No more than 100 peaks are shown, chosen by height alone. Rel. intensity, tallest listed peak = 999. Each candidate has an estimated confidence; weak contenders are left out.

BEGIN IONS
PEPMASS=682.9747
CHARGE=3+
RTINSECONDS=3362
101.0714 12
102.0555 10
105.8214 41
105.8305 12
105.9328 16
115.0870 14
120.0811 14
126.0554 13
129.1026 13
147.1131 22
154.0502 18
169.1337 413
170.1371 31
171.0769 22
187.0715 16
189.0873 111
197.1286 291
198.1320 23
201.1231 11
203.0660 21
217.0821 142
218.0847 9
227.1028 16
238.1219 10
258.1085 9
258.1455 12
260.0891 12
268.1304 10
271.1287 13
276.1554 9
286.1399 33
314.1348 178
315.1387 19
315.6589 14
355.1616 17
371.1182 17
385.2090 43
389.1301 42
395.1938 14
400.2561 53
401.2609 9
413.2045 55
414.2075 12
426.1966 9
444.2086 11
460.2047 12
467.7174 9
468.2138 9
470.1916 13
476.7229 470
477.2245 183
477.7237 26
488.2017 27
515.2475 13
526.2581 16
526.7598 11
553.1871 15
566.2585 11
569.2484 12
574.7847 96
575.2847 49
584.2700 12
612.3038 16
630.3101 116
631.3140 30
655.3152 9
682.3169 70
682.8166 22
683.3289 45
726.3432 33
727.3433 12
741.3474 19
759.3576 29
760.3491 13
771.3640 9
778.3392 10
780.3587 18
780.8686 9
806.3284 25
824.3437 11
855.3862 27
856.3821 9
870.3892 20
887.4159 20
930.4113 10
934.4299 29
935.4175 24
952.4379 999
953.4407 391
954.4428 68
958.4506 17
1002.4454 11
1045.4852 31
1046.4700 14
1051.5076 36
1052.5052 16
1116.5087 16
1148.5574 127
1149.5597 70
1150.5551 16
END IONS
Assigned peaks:
imm(Q) 101.07
imm(E) 102.06
y1-H2O 129.10
y1 147.11
b2 203.07
y2-H2O 258.15
b3 260.09
y2 276.16
y6++ 315.66
b4-H2O 371.12
b4 389.13
y8++ 444.21
a5 460.20
b5-H2O 470.19
b5 488.20
y5-H2O 515.25
y6-H2O 612.30
y6 630.31
y6 isotope 631.31
y7-H2O 741.35
y7 759.36
y16-H2O++ 771.36
y16++ 780.36
y8-NH3 870.39
y8 887.42
y9 958.45
b11 1002.45
y10 1045.49
y11 1116.51
Possible peptides:
1. SDGEVPSTSAASAQEPGAEEK, fairly high
Calculated monoisotopic mass: 2045.9025 Da; Bonds covered: 12 of 20; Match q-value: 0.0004

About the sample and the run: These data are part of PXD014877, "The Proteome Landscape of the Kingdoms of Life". Conditions of this sample: organism: Gallus gallus; fraction: high-pH fraction 7. Proteins were proteolysed with trypsin. The mass spectrometer used was Q Exactive, with HCD as the fragmentation method.